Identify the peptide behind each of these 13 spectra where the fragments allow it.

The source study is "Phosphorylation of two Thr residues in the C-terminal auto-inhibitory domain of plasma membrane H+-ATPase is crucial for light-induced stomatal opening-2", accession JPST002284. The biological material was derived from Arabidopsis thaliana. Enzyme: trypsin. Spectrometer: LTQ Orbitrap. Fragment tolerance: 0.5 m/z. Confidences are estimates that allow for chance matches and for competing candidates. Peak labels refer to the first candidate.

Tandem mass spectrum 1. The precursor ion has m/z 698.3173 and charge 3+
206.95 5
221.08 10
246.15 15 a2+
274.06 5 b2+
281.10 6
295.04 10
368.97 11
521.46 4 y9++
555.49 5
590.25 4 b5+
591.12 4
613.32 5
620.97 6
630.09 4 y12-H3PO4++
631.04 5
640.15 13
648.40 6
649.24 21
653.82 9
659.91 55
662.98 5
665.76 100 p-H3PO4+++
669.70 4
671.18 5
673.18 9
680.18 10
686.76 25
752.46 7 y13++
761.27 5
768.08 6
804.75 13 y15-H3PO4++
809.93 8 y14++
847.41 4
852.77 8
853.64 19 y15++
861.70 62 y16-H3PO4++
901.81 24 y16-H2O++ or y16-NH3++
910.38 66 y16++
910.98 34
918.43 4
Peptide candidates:
1) C[+57.0215]INSDFDTVTATLKGS[+79.9663]QR (0.65)
2) C[+57.0215]INSDFDTVTAT[+79.9663]LKGSQR (0.15)
3) C[+57.0215]INSDFDTVT[+79.9663]ATLKGSQR (0.10)
4) C[+57.0215]INSDFDT[+79.9663]VTATLKGSQR (0.05)
Localization is not certain.

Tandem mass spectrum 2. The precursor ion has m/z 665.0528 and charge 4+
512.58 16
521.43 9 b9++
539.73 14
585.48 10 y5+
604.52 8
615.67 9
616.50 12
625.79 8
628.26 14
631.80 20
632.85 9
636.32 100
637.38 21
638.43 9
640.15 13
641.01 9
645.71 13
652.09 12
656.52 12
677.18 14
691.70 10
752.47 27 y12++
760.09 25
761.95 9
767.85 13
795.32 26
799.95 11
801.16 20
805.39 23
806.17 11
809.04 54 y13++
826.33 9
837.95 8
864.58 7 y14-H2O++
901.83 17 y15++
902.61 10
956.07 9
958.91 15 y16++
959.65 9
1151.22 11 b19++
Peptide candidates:
1) KQPEEENGELS[+79.9663]ESEKDYDLLPK (0.40)
2) KQPEEENGELSESEKDY[+79.9663]DLLPK (0.30)
3) KQPEEENGELSES[+79.9663]EKDYDLLPK (0.25)
Localization is not certain.

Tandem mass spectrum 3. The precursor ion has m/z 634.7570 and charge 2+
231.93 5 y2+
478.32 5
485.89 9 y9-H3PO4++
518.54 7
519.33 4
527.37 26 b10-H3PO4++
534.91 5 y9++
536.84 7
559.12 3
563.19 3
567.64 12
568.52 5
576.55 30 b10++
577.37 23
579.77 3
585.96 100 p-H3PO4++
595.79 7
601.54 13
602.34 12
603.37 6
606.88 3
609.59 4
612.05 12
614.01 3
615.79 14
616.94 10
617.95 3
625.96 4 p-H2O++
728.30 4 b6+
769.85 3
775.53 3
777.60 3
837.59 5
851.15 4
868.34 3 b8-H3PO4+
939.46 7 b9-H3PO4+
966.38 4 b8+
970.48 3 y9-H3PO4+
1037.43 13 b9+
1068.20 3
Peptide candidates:
1) SLGS[+79.9663]FRS[+79.9663]AANV (0.90)
Elemental formula: C47H79N15O22P2
Error: -0.4 ppm
Explained intensity: 54%

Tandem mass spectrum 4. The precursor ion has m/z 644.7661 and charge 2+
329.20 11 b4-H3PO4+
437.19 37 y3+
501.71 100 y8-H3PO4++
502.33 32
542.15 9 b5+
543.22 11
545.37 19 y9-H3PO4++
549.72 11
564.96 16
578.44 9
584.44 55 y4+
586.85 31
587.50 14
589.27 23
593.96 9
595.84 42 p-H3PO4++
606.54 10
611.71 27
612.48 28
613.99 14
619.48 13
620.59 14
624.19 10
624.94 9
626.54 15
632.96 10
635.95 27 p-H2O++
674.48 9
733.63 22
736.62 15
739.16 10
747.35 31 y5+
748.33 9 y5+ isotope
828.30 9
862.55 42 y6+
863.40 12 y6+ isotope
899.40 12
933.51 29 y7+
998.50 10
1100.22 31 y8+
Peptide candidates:
1) TSS[+79.9663]ADYFYVR (0.85)
2) TS[+79.9663]SADYFYVR (0.10)
Localization is not certain.
Elemental formula: C55H78N13O21P
Error: +0.3 ppm
Explained intensity: 54%
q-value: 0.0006

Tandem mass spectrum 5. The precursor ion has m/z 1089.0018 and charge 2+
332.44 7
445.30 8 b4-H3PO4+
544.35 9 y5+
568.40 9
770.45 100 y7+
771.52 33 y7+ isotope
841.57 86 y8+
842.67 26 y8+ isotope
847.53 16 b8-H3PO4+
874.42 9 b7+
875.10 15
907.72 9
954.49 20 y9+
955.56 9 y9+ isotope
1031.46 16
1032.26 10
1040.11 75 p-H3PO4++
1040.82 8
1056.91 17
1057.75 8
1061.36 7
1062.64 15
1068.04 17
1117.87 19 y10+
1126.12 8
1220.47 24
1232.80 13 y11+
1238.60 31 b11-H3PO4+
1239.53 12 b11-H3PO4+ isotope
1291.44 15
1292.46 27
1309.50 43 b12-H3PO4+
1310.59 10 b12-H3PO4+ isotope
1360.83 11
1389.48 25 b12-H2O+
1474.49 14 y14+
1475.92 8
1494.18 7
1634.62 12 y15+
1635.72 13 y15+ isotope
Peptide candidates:
1) T[+79.9663]FTIC[+57.0215]GNADYLAPEIVQGK (0.65)
2) TFT[+79.9663]IC[+57.0215]GNADYLAPEIVQGK (0.30)
Localization is not certain.

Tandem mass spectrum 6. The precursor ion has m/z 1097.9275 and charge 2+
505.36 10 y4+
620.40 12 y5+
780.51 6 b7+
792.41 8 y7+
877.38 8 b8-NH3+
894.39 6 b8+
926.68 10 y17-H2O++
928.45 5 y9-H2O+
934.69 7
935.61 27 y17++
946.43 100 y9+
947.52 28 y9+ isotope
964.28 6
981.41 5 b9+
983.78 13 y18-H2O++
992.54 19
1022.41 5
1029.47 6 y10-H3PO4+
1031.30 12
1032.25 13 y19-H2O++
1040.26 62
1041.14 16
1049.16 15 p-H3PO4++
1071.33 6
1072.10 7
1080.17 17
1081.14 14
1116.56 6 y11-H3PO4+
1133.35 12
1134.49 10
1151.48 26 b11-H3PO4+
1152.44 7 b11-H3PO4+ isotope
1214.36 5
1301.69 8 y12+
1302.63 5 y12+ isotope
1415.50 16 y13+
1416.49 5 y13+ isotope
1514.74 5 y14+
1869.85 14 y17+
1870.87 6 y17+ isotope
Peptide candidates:
1) NPNPEEVNSST[+79.9663]PGGDDSENR (0.65)
2) NPNPEEVNSS[+79.9663]TPGGDDSENR (0.35)
Localization is not certain.

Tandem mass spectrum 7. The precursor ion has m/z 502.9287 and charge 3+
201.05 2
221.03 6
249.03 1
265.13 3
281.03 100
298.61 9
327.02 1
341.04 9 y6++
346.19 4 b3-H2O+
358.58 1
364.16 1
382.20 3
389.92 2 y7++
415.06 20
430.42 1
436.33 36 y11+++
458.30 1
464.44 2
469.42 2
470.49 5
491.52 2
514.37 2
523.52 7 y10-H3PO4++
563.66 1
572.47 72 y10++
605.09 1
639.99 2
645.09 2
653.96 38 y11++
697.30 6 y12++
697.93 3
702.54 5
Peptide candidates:
1) LSYPTS[+79.9663]PALPKPR (0.85)
2) LSYPT[+79.9663]SPALPKPR (0.15)
Localization is not certain.
Elemental formula: C66H108N17O21P
Error: -0.0 ppm
Explained intensity: 50%

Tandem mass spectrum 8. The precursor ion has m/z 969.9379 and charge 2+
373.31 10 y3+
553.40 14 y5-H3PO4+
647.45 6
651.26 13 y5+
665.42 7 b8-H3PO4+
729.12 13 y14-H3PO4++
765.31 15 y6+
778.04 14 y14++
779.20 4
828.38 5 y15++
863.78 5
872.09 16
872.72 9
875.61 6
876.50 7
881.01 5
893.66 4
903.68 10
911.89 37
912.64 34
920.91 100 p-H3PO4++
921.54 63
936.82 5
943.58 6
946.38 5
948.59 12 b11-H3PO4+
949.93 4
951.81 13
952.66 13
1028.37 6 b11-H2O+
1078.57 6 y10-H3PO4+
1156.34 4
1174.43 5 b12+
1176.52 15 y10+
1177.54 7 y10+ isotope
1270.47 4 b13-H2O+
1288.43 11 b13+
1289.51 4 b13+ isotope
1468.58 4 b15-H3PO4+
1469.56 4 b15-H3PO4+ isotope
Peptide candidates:
1) LGLTGPGS[+79.9663]PSVQNPT[+79.9663]PTR (0.80)

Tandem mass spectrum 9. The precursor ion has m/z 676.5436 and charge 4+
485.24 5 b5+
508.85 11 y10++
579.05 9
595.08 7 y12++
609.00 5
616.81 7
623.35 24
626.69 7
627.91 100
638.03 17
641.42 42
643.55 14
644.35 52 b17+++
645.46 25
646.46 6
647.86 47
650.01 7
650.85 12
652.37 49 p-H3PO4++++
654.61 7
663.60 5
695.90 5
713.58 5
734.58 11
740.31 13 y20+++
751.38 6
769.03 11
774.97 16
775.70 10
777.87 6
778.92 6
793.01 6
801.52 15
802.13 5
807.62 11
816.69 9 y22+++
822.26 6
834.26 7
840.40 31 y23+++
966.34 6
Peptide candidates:
1) GKAIDEES[+79.9663]LHTS[+79.9663]SGDNEKPAVSSGK (0.25)
2) GKAIDEES[+79.9663]LHTSS[+79.9663]GDNEKPAVSSGK (0.15)
3) GKAIDEESLHTS[+79.9663]S[+79.9663]GDNEKPAVSSGK (0.15)
4) GKAIDEES[+79.9663]LHT[+79.9663]SSGDNEKPAVSSGK (0.10)
Localization is not certain.

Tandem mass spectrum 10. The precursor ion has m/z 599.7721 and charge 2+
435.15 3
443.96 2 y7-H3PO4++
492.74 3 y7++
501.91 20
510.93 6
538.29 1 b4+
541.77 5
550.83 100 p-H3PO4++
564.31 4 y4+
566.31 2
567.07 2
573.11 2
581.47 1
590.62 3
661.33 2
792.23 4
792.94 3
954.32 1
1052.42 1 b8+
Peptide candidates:
1) TLS[+79.9663]RPHS[+79.9663]IK (0.90)
2) T[+79.9663]LSRPHS[+79.9663]IK (0.05)
Localization is not certain.
Elemental formula: C45H81N15O19P2
Error: -1.0 ppm
Explained intensity: 68%
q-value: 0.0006

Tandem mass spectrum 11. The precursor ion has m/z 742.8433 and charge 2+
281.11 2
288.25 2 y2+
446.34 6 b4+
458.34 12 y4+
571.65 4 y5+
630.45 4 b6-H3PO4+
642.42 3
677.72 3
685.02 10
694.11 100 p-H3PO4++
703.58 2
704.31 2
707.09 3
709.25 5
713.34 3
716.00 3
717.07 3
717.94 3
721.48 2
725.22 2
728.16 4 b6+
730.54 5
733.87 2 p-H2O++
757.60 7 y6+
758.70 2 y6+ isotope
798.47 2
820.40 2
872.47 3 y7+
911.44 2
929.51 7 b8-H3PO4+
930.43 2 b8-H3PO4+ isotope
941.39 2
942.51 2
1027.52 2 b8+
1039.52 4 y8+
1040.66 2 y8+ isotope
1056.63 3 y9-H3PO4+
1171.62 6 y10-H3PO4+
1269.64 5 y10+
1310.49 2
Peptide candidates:
1) SKDDS[+79.9663]DWIGLLR (0.99)
Elemental formula: C61H98N17O24P
Error: +0.8 ppm
Explained intensity: 74%
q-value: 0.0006

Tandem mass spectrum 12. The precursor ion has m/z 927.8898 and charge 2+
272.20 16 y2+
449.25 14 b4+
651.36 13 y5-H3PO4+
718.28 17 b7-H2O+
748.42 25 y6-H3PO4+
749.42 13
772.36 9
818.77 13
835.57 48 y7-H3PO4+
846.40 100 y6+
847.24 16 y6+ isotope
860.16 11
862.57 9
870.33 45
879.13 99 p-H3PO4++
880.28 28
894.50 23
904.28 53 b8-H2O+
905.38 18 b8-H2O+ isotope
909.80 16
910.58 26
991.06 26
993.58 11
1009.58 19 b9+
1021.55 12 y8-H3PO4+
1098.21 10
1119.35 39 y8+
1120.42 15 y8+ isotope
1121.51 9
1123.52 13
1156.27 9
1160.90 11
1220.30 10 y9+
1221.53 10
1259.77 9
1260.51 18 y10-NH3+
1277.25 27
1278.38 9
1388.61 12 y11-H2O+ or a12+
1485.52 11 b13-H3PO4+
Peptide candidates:
1) YGEVEGTWSPFYS[+79.9663]PR (0.99)
Elemental formula: C83H112N19O28P
Error: -0.6 ppm
Explained intensity: 62%
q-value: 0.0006

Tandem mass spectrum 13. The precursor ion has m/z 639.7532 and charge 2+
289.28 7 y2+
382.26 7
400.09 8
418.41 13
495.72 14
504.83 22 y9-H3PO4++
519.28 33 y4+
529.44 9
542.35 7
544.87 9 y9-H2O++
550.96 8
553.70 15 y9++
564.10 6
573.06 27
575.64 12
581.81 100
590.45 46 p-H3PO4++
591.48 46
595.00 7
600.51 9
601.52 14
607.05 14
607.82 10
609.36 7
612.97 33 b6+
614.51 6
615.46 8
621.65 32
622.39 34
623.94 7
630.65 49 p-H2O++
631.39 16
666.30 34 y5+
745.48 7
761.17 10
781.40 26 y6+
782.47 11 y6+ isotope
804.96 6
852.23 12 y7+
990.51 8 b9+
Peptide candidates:
1) ATSS[+79.9663]ADFTENR (0.50)
2) ATS[+79.9663]SADFTENR (0.50)
Localization is not certain.